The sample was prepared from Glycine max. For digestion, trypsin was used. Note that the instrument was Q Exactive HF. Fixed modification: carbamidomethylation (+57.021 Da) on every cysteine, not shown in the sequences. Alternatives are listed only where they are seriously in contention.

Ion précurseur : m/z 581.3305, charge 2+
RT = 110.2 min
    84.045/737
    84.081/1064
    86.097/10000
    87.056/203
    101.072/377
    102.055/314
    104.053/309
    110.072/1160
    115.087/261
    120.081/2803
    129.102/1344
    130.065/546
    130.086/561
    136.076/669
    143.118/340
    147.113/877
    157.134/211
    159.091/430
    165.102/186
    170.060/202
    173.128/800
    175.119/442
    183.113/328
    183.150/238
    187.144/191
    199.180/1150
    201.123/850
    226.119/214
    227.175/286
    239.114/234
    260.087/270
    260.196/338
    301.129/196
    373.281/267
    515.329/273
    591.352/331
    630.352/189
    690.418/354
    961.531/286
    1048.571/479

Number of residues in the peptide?
11 residues in total.

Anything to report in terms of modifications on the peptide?
No modification to report.

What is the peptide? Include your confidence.
  ISGDVVSMLLK - confident, 99%

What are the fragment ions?
- y1, 147.113
- y2, 260.196
- y3, 373.281
- y5, 591.352
- y6, 690.418
- y9, 961.531
- y10, 1048.571
- b2, 201.123
- y1-H2O, 129.102
- y1-NH3, 130.086
- b2-H2O, 183.113
- a2, 173.128
- internal-LL-CO, 199.180
- internal-LL, 227.175
- internal-SGD, 260.087
- K-NH3 immonium, 84.081
- L/I immonium, 86.097
- M immonium, 104.053

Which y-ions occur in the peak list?
y1, y2, y3, y5, y6, y9 and y10.

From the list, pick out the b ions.
b2.

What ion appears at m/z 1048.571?
m/z 1048.571 = y10; the last 10 residues (SGDVVSMLLK), charge 1+.

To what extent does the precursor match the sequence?
The mass error is -0.9 ppm, as the calculated m/z is 581.3310.